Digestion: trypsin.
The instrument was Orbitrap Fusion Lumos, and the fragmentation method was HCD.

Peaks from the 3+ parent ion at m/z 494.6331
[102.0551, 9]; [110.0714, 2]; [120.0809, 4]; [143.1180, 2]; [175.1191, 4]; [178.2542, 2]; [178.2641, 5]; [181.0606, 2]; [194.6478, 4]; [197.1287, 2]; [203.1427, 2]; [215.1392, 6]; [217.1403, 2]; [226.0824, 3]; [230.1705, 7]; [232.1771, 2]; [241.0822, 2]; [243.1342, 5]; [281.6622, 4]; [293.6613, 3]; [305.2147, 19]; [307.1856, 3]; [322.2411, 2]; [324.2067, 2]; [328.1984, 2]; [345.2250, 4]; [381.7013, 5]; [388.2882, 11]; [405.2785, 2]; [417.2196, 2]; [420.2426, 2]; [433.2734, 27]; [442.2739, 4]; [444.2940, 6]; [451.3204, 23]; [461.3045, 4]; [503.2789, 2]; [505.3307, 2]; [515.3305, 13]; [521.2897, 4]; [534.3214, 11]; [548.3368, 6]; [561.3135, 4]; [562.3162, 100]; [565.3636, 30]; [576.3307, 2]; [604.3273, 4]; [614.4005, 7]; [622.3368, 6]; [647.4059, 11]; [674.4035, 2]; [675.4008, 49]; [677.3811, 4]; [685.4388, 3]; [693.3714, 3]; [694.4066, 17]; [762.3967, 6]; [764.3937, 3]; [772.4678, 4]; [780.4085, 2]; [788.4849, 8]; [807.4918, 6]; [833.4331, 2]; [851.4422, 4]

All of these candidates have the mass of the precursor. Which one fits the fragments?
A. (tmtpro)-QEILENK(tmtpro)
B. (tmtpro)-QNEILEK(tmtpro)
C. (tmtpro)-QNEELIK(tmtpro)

The answer is (tmtpro)-QEILENK(tmtpro), option A.

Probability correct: 0.99
Peak labels:
102.06 → imm E
215.14 → internal EI-28
243.13 → internal EI
305.21 → tag ion
405.28 → a1
433.27 → b1
451.32 → y1
534.32 → a2
548.34 → y2-17
562.32 → b2
565.36 → y2
647.41 → a3
675.40 → b3
677.38 → y3-17
694.41 → y3
788.48 → b4
807.49 → y4